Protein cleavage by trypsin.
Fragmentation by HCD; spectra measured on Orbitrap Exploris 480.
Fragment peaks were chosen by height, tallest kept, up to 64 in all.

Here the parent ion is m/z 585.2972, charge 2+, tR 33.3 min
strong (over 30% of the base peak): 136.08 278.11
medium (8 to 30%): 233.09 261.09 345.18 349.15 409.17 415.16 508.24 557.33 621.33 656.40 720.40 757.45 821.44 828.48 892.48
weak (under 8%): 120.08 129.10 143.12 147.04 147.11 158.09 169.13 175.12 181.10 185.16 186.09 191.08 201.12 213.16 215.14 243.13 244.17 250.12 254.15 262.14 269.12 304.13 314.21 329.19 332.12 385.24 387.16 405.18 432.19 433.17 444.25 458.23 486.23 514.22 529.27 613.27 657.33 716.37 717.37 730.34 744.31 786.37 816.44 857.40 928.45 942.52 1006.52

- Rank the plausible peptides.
  YNATVLVM[Oxidation]DK (confidence 0.99)

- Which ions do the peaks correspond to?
  y1 = 147.11 | y2 = 262.14 | y3 = 409.17 | y4 = 508.24 | y5 = 621.33 | y6 = 720.40 | y7 = 821.44 | y8 = 892.48 | y9 = 1006.52 | b2 = 278.11 | b3 = 349.15 | y1-H2O = 129.10 | y3-CH4SO = 345.18 | y4-CH4SO = 444.25 | y5-CH4SO = 557.33 | y6-CH4SO = 656.40 | y7-CH4SO = 757.45 | y8-CH4SO = 828.48 | y9-CH4SO = 942.52 | b2-NH3 = 261.09 | b3-NH3 = 332.12 | b4-H2O = 432.19 | b4-NH3 = 433.17 | a2 = 250.12 | internal NA-CO = 158.09 | internal VL-CO = 185.16 | internal NA = 186.09 | internal TV = 201.12 | internal VL = 213.16 | internal TVL = 314.21 | internal ATVL = 385.24 | Imm-Y = 136.08